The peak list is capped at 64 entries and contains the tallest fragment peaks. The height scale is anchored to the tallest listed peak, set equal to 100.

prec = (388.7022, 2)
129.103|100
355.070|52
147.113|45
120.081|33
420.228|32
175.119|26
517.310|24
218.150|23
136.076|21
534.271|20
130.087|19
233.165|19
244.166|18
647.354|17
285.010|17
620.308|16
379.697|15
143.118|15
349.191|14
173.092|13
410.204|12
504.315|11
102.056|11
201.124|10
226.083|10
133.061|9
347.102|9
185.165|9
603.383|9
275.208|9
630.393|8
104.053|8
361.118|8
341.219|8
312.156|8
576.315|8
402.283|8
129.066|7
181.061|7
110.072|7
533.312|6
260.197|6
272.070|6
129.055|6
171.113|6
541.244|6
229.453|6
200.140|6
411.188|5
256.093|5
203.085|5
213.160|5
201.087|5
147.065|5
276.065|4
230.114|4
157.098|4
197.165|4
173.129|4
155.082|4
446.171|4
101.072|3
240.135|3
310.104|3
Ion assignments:
101.07,a1+
104.05,imm M
129.10,y1-H2O+
130.09,y1-NH3+
147.11,y1+
200.14,y2-H2O+
201.12,y2-NH3+
218.15,y2+
226.08,b2-H2O+
349.19,y3+
379.70,precursor-H2O++
410.20,b4-H2O+
411.19,b4-NH3+
420.23,y4+
533.31,y5+
541.24,b5-H2O+
Best candidate: QDIAMAK (90%)
Modifications: none
Theoretical neutral mass: 775.3898 Da
Error: +0.0 ppm
Share of listed intensity explained: 38%
Neutral mass: 775.390 Da
Stretches of unproven order: Q1-D2

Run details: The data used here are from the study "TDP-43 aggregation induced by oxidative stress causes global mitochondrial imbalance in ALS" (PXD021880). Species of origin: Mus musculus. The proteins had been digested by trypsin. The mass spectrometer used for acquisition was Q Exactive HF. Where isotope peaks gave a fragment's charge, it was converted to its singly charged m/z.